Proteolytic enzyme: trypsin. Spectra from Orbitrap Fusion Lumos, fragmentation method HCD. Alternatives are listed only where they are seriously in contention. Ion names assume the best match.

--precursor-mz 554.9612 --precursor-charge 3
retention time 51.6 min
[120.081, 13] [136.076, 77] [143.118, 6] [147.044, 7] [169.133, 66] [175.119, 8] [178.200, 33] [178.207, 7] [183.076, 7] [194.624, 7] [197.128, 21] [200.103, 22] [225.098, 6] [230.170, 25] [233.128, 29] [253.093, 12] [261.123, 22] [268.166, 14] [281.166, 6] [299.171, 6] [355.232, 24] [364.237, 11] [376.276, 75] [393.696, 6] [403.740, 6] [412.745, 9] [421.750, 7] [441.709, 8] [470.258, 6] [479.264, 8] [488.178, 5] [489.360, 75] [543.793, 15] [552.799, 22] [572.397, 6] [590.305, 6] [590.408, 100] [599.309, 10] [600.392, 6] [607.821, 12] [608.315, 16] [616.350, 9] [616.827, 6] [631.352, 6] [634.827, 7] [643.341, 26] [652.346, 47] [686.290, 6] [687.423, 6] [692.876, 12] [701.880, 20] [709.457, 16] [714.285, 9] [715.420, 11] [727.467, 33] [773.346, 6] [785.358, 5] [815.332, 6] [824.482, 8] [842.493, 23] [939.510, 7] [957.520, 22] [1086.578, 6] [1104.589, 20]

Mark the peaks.
376.276 = y1 +K(+229.16), 489.360 = y2 +L, 590.408 = y3 +T, 727.467 = y4 +H, 364.237 = y4^2, 842.493 = y5 +D, 421.750 = y5^2, 957.520 = y6 +D, 479.264 = y6^2, 1104.589 = y7 +F, 552.799 = y7^2, 616.827 = y8^2 +Q, 652.346 = y9^2 +A, 701.880 = y10^2 +V, 261.123 = b2 +YP, 572.397 = y3-H2O, 709.457 = y4-H2O, 355.232 = y4-H2O^2, 824.482 = y5-H2O, 412.745 = y5-H2O^2, 939.510 = y6-H2O, 470.258 = y6-H2O^2, 1086.578 = y7-H2O, 543.793 = y7-H2O^2, 607.821 = y8-H2O^2, 608.315 = y8-NH3^2, 643.341 = y9-H2O^2, 692.876 = y10-H2O^2, 233.128 = a2, 169.133 = PV-CO internal, 197.128 = PV internal, 200.103 = AQ internal, 225.098 = DH-CO internal, 253.093 = DH internal, 268.166 = PVA internal, 299.171 = VAQ internal, 120.081 = Imm-F, 136.076 = Imm-Y, 230.170 = tag ion

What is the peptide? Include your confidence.
YPVAQFDDHTLK(+229.16)
Confidence: 0.99

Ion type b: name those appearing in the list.
b2.

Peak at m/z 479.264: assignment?
What appears at m/z 479.264 is y6^2, namely the last 6 residues (DDHTLK), charge 2+.